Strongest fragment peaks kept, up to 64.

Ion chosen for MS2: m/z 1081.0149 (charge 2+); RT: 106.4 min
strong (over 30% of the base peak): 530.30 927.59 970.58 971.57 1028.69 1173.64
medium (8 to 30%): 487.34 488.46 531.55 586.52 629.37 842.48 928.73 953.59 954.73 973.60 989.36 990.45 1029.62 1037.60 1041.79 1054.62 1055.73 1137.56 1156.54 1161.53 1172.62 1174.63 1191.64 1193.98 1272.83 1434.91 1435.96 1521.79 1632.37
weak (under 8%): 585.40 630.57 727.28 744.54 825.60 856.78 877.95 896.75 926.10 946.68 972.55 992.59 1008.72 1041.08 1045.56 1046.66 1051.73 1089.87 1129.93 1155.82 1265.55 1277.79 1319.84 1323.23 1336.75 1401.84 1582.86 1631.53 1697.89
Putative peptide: unknown

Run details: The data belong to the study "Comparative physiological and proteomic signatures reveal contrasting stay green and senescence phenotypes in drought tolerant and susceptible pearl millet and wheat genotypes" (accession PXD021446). Species in the dataset: Triticum aestivum and [Pennisetum] glaucum subsp. monodii. Recorded for this sample: extract: total protein, SDS-PAGE pre-fractionated, in-gel tryptic digest. The protease here was trypsin. Instrument = LTQ Orbitrap Elite; fragmentation = CID. Fragment masses are of low resolution, good to about 0.5 m/z.